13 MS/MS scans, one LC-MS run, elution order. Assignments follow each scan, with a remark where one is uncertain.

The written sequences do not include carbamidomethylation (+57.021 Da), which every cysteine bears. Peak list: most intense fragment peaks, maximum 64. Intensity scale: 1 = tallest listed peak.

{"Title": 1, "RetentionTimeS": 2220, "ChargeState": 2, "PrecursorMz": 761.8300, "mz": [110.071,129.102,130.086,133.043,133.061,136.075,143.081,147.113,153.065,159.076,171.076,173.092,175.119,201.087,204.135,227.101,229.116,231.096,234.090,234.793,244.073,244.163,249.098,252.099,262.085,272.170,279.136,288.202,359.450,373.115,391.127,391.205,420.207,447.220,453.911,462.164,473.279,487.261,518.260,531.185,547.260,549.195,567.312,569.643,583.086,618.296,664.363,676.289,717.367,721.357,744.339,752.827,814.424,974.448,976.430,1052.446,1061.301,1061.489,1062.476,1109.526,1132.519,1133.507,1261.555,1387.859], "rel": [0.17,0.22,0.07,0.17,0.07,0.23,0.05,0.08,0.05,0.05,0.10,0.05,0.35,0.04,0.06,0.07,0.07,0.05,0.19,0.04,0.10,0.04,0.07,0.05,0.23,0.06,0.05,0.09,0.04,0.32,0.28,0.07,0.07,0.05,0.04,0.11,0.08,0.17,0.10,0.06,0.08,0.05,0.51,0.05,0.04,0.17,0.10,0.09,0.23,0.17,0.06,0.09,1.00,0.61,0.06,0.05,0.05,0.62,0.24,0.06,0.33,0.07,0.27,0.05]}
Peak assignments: y1 = 175.119, y2 = 272.170, y5 = 487.261, y6 = 618.296, y7 = 717.367, y8 = 814.424, y9 = 974.448, y10 = 1061.489, y11 = 1132.519, y12 = 1261.555, b2 = 262.085, b3 = 391.127, b4 = 462.164, b5 = 549.195, b2-H2O = 244.073, b3-H2O = 373.115, b5-H2O = 531.185, a1 = 133.043, a2 = 234.090, parent-H2O++ = 752.827, int. AS = 159.076, int. EA-CO = 173.092, int. EA = 201.087, int. TE = 231.096
ID: CTEASCPVMSAGPR
Conf.: 99%
Explained intensity: 60% | Order not shown by the fragments: C1-T2, S10-G12

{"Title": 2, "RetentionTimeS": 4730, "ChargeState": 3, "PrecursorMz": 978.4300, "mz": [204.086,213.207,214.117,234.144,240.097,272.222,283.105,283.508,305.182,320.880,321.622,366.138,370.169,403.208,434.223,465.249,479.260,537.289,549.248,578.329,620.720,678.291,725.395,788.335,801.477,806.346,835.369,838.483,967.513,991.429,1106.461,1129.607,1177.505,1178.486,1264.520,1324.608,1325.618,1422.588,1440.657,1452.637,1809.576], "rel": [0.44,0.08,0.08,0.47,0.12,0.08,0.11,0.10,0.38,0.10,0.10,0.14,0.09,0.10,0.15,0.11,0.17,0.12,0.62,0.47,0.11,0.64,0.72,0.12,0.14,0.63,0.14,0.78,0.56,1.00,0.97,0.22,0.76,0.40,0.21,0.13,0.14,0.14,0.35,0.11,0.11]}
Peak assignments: y2 = 234.144, y3 = 305.182, y4 = 434.223, y5 = 549.248, y6 = 678.291, y7 = 806.346, y9 = 991.429, y10 = 1106.461, y11 = 1177.505, y12 = 1264.520, b4 = 479.260, b5 = 578.329, b6 = 725.395, b7 = 838.483, b8 = 967.513, b11 = 1325.618, b12 = 1440.657, y7-H2O = 788.335
ID: ILDHVFIEQDDDNNSADGQQEDEASK at M+1
Conf.: 75%
Next best: ILDHVFIEQDDDNN(deam)SADGQQEDEASK (confidence 10%); ILDHVFIEQDDDN(deam)NSADGQQEDEASK (confidence 5%)

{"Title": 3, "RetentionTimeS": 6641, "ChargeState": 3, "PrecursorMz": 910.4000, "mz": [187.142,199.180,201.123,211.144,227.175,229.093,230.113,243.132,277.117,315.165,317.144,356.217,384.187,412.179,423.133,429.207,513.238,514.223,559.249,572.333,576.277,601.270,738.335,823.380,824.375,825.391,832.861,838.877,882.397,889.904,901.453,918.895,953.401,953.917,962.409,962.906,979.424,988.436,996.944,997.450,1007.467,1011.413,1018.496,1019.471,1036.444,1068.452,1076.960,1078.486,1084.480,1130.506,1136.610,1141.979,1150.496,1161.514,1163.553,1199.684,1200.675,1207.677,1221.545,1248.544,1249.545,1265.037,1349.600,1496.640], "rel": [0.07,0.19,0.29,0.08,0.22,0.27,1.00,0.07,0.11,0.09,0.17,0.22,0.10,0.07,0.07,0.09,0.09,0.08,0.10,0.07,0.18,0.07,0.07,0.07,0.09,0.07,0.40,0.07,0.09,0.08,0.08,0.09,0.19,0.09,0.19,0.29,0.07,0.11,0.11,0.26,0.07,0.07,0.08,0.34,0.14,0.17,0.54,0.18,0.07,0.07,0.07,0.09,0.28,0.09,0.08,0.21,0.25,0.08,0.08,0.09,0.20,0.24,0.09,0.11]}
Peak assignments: y2 = 230.113, y3 = 317.144, y5 = 601.270, y10 = 1221.545, y14++ = 832.861, y17++ = 996.944, y18++ = 1076.960, y19++ = 1150.496, b2 = 201.123, b3 = 315.165, b4 = 429.207, b5 = 576.277, y17-NH3++ = 988.436, y18-NH3++ = 1068.452, y19-NH3++ = 1141.979, b4-NH3 = 412.179, b5-NH3 = 559.249, int. PI = 211.144, int. NN = 229.093, y17++ isotope = 997.450
ID: SLNNFCSQIGDDRPISYCHFSPN at M+1
Conf.: 90%
Explained intensity: 45% | Order not shown by the fragments: S1-L2, S7-I9, G10-R13, P14-C18, H19-F20, P22-N23

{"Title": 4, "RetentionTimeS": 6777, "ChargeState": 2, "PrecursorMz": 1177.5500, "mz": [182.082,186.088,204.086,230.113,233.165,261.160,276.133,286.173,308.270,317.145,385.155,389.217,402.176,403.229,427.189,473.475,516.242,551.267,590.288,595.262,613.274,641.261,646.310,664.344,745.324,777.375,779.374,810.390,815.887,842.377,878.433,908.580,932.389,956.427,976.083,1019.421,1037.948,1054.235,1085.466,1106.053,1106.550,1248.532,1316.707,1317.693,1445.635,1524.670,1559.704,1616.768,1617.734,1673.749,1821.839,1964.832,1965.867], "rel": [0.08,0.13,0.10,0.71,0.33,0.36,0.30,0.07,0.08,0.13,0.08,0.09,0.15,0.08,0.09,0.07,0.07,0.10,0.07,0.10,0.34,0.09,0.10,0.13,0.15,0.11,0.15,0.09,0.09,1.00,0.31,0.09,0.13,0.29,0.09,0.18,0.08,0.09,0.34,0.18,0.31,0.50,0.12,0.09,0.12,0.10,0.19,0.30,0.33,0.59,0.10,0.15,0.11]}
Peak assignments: y2 = 230.113, y3 = 317.145, y6 = 745.324, y7 = 842.377, y8 = 956.427, y9 = 1085.466, y10 = 1248.532, y13 = 1559.704, y15 = 1673.749, b2 = 261.160, b3 = 389.217, y4-H2O = 427.189, y12-NH3 = 1445.635, b5-NH3 = 516.242, a2 = 233.165, int. QG = 186.088, int. FQ = 276.133, int. PHYQS = 613.274
ID: IFQGSFGGPTLYENPHYQSPN at M+1
Conf.: 90%
Explained intensity: 56% | Order not shown by the fragments: I1-F2, G4-F6, P9-L11, H16-Q18, P20-N21

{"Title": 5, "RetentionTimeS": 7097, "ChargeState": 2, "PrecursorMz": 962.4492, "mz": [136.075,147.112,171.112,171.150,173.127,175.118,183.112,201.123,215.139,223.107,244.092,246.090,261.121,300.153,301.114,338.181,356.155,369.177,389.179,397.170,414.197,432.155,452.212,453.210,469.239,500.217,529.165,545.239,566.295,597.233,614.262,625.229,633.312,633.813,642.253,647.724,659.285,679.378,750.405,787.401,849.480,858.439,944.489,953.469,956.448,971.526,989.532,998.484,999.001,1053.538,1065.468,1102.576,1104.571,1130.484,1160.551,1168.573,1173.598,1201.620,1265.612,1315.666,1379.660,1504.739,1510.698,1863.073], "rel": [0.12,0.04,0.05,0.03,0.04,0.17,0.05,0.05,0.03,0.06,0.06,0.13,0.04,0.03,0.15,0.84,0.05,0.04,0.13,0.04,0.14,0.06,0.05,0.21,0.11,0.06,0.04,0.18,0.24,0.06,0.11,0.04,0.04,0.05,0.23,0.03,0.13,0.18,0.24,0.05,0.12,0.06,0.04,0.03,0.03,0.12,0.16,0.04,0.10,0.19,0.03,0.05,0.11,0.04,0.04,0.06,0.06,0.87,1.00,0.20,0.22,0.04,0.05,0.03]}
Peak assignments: y1 = 175.118, y2 = 338.181, y3 = 453.210, y4 = 566.295, y5 = 679.378, y6 = 750.405, y7 = 849.480, y9 = 1053.538, y10 = 1168.573, y11 = 1265.612, y11++ = 633.312, y12 = 1379.660, y13 = 1510.698, b2 = 171.112, b3 = 300.153, b4 = 414.197, b5 = 545.239, b6 = 659.285, y10-CH4SO = 1104.571, y11-CH4SO = 1201.620, y12-CH4SO = 1315.666, b4-NH3 = 397.170, b6-NH3 = 642.253, int. EN = 244.092, int. NM = 246.090, int. GEN = 301.114, int. GENM = 432.155, Imm-Y = 136.075, y11++ isotope = 633.813
ID: IGENMNPDGM(ox)VALLDYR
Conf.: 99%
Explained intensity: 76% | Order not shown by the fragments: I1-G2, G9-M10

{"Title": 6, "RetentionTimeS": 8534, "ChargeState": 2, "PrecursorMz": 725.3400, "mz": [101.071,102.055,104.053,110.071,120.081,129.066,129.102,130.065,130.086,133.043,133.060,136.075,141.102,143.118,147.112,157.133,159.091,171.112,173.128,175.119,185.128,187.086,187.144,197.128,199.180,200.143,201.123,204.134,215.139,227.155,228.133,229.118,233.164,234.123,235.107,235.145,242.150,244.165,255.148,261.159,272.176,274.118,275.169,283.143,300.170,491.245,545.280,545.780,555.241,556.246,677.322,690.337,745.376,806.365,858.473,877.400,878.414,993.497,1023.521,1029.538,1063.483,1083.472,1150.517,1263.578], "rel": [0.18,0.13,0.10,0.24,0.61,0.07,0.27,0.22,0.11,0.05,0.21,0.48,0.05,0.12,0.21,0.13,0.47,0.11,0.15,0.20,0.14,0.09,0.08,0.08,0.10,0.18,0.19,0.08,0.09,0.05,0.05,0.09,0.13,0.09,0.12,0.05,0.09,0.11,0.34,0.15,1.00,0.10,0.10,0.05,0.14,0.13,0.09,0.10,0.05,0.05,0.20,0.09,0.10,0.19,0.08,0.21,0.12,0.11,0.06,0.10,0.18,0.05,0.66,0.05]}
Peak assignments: y1 = 147.112, y3 = 275.169, y5 = 491.245, y6 = 677.322, y7 = 806.365, y8 = 877.400, y9 = 1063.483, y10 = 1150.517, b2 = 300.170, y1-H2O = 129.102, y1-NH3 = 130.086, y2-NH3 = 201.123, a2 = 272.176, Imm-E = 102.055, Imm-W = 159.091
ID: WISWAEWSEGAK
Conf.: 99%
Explained intensity: 40% | Order not shown by the fragments: W1-I2, S8-E9, G10-A11

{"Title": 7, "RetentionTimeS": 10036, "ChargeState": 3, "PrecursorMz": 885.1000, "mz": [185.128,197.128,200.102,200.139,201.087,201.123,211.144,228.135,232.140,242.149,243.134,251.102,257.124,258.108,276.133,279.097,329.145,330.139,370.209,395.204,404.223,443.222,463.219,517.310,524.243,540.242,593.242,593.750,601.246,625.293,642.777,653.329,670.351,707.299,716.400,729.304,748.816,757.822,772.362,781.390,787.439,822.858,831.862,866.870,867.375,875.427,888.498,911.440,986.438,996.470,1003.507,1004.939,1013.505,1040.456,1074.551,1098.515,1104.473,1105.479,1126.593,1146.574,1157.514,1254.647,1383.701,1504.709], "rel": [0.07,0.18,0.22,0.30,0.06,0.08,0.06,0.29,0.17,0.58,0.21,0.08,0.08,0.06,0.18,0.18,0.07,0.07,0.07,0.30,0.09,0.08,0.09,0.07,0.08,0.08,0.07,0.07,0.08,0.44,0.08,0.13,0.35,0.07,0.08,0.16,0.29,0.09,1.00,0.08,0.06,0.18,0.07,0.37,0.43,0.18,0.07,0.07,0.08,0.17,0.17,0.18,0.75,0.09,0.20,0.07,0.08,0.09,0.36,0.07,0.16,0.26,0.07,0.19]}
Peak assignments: y2 = 232.140, y3 = 395.204, y4 = 524.243, y5 = 625.293, y6 = 772.362, y8 = 1013.505, y9 = 1126.593, y10 = 1254.647, b2 = 228.135, b4 = 443.222, b6 = 670.351, b10 = 1157.514, y8-NH3 = 996.470, b5-NH3 = 540.242, b6-NH3 = 653.329, b7-NH3 = 781.390, a2 = 200.139, int. LS = 201.123, int. IQ = 242.149, int. QQ = 257.124, int. QE = 258.108, int. SQN = 330.139, int. LQQ = 370.209
ID: NLSQNIQEDDLQQLQLFTEYGR at M+1
Conf.: 75%
Next best: NLSQNIQEDDLQ(deam)QLQLFTEYGR (confidence 15%)
A deamidated peptide is hard to tell from a heavier isotope of the unmodified one.

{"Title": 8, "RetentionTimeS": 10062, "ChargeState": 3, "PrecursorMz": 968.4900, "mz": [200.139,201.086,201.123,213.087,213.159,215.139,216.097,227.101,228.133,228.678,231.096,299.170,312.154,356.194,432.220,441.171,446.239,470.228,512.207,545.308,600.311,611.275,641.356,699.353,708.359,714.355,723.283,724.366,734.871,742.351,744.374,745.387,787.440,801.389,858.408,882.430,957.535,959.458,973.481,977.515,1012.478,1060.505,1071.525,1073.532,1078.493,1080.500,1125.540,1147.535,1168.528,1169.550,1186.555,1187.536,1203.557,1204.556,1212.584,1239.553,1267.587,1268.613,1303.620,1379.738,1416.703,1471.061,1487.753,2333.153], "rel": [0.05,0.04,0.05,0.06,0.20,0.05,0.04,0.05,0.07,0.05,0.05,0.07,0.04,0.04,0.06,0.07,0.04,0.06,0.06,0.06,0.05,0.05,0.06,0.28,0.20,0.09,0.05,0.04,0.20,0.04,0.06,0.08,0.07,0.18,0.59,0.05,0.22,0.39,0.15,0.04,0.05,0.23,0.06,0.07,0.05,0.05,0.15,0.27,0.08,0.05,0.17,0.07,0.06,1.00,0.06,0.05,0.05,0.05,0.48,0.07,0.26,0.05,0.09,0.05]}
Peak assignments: y4 = 600.311, y5 = 714.355, y6 = 801.389, y7 = 858.408, y8 = 959.458, y9 = 1060.505, y10 = 1147.535, y11 = 1204.556, y12 = 1303.620, y13 = 1416.703, y14 = 1487.753, y14++ = 744.374, b2 = 213.159, b5 = 545.308, b7 = 787.440, b9 = 957.535, y11-H2O = 1186.555, y11-NH3 = 1187.536, b6-NH3 = 641.356, int. EA = 201.086, int. NT = 216.097, int. IGQ = 299.170, int. IGQF = 446.239
ID: VIGQFLEAVDQNTAIVGSTTGSNYYVR at M+1
Conf.: 90%
Explained intensity: 62% | Order not shown by the fragments: V1-I2, G3-F5, L6-E7, A8-V9, D10-T13, Y24-R27

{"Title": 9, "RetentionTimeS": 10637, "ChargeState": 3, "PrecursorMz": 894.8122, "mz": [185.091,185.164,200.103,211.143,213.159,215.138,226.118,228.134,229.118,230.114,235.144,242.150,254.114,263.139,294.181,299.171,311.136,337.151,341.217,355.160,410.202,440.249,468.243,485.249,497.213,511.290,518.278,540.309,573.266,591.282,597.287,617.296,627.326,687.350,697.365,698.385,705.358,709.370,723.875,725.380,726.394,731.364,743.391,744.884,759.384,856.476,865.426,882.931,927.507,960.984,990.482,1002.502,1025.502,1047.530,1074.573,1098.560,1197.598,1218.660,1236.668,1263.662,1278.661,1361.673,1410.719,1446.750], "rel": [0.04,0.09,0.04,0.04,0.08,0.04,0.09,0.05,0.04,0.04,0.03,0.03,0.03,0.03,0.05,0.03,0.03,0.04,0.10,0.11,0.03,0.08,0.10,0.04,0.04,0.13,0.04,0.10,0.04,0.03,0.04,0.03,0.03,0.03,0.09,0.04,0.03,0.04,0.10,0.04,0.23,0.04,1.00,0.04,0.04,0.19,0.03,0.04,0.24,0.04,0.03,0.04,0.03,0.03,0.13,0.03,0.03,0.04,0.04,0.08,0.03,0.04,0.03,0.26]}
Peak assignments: y4 = 518.278, y6 = 743.391, y7 = 856.476, y8 = 927.507, y9 = 1074.573, y13 = 1446.750, y13++ = 723.875, y14++ = 759.384, b2 = 213.159, b3 = 341.217, b6 = 540.309, b7 = 726.394, b12 = 1236.668, y6-H2O = 725.380, y16-NH3++ = 865.426, y20-H2O++ = 1098.560, b7-NH3 = 709.370, b12-H2O = 1218.660, a2 = 185.164, int. PS = 185.091, int. QA = 200.103, int. PL = 211.143, int. LT = 215.138, int. PQ = 226.118, int. TQ = 230.114, int. LQ = 242.150, int. PQE-H2O = 337.151, int. PQE = 355.160, int. PLTQ = 440.249, int. IPQE = 468.243, int. PQELE = 597.287
ID: VLQAGAWPLTQAPSSTFAIPQELEK
Conf.: 90%
Explained intensity: 72% | Order not shown by the fragments: V1-L2, A4-A6, P8-Q11, P13-T16, P20-Q21, E22-K25

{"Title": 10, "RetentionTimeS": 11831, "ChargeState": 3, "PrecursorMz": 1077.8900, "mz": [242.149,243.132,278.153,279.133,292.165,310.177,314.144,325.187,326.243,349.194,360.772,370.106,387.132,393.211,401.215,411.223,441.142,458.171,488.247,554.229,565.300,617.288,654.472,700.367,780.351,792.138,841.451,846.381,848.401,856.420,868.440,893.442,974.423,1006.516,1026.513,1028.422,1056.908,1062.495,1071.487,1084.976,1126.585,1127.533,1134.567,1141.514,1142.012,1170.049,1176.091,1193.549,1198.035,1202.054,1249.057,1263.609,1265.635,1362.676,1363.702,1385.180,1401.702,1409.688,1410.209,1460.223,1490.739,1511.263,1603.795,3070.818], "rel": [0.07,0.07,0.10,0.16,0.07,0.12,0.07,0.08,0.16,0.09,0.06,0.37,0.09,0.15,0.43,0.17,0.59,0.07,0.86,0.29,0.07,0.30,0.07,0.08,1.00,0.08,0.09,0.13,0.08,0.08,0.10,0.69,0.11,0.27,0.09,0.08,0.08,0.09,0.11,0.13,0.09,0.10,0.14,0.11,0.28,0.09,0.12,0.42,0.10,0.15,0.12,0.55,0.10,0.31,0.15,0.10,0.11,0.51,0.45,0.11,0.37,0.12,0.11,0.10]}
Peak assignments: y3 = 401.215, y4 = 488.247, y5 = 617.288, y6 = 780.351, y7 = 893.442, y8 = 1006.516, y9 = 1134.567, y10 = 1263.609, y11 = 1362.676, y12 = 1490.739, b3 = 326.243, b8 = 841.451, int. QL = 242.149
ID: VLILDDATSALDANSQLQVEQLLYESPER at M+1
Conf.: 85%
Explained intensity: 42% | Order not shown by the fragments: V1-I3, L4-T8, S9-L17, P27-R29

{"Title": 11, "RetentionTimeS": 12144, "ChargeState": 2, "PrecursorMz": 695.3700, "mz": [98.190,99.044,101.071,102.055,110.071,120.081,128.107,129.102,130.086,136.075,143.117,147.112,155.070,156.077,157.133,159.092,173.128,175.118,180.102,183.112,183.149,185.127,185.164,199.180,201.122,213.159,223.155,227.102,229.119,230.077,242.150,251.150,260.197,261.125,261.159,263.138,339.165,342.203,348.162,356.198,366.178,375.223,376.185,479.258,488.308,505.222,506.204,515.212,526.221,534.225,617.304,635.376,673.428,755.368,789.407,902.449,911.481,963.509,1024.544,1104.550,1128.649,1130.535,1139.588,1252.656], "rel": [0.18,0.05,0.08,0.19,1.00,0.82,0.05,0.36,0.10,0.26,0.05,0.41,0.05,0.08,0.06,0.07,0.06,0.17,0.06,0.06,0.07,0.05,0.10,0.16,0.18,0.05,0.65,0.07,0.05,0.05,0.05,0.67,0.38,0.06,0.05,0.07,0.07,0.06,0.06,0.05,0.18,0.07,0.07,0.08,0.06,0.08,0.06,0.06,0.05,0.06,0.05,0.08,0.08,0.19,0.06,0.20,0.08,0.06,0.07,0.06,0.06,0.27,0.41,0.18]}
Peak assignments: y1 = 147.112, y2 = 260.197, y3 = 375.223, y4 = 488.308, y5 = 635.376, y7 = 911.481, y9 = 1139.588, b2 = 251.150, b3 = 366.178, b4 = 479.258, b6 = 755.368, b7 = 902.449, b9 = 1130.535, y1-H2O = 129.102, y1-NH3 = 130.086, b3-H2O = 348.162, a2 = 223.155, int. LD-CO = 201.122, int. LD = 229.119, int. IF = 261.159, int. LDI = 342.203, int. DIF = 376.185, Imm-E = 102.055, Imm-H = 110.071, Imm-F = 120.081
ID: HLDIFEFLDLK
Conf.: 99%
Explained intensity: 68% | Order not shown by the fragments: H1-L2, F5-E6

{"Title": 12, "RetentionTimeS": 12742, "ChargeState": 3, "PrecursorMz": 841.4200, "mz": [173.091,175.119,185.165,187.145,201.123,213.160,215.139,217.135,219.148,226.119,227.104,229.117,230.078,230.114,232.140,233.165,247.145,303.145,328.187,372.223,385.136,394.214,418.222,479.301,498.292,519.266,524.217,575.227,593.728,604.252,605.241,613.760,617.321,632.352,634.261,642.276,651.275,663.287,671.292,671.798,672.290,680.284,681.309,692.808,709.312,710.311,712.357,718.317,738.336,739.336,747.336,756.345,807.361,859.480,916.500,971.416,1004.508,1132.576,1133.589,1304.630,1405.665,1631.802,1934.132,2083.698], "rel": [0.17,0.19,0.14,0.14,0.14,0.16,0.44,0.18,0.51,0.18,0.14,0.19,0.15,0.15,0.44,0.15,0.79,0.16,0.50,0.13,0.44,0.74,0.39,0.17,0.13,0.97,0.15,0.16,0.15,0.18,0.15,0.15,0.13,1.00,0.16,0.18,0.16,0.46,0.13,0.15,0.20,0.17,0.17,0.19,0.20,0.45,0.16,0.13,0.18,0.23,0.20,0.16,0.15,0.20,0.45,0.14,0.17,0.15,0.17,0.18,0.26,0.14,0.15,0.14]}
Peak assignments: y1 = 175.119, y2 = 232.140, y3 = 418.222, y4 = 519.266, y5 = 632.352, y7 = 859.480, y8 = 916.500, y10 = 1132.576, y12 = 1304.630, y13 = 1405.665, b2 = 247.145, b3 = 394.214, b9 = 1004.508, a2 = 219.148, int. LT-CO = 187.145, int. DI-CO = 201.123, int. LT = 215.139, int. DI = 229.117, int. PDGD = 385.136, y10 isotope = 1133.589
ID: FVFLPDGDILTGDSEGNILTWGR
Conf.: 99%
Explained intensity: 50% | Order not shown by the fragments: F1-V2, L4-I9, G12-D13, S14-E15, N17-I18

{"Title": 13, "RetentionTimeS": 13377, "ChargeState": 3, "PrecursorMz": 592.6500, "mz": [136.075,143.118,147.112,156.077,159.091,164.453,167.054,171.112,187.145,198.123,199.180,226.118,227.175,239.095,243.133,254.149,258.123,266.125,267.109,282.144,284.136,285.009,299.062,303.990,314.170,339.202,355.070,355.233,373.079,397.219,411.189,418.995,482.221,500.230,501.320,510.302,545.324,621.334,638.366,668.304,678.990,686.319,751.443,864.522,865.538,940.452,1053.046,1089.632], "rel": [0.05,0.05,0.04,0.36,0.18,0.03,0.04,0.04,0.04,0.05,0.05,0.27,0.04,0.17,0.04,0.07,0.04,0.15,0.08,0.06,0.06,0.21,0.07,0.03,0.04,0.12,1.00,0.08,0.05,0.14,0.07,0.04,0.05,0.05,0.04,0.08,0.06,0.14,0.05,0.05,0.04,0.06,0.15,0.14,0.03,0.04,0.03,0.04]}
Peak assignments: y1 = 156.077, y2 = 284.136, y3 = 397.219, y4 = 510.302, y5 = 638.366, y6 = 751.443, y7 = 864.522, y9 = 1089.632, y9++ = 545.324, b5 = 500.230, b6 = 686.319, y2-H2O = 266.125, y2-NH3 = 267.109, y5-NH3 = 621.334, b3-H2O = 282.144, b4-H2O = 411.189, b5-H2O = 482.221, b6-H2O = 668.304, int. LEA = 314.170, int. PQL = 339.202, int. QLL = 355.233, Imm-W = 159.091
ID: EGLEAWPQLLQLLQH at M+1
Conf.: 85%
Explained intensity: 46% | Order not shown by the fragments: E1-A5, P7-Q8

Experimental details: The material is from Homo sapiens. The study asks which proteins and pathways depend on ARID1A status in ovarian clear cell carcinoma cell lines. ARID1A wild-type OVCA429 cells with or without CRISPR knockout of ARID1A, and ARID1A-mutant OVISE cells with or without doxycycline-induced wild-type ARID1A expression, were compared by label-free proteomics in biological triplicates. Sample conditions: material: cultured cells; medium: RPMI 1640 with 10% fetal calf serum. For these spectra the fragmentation method was HCD.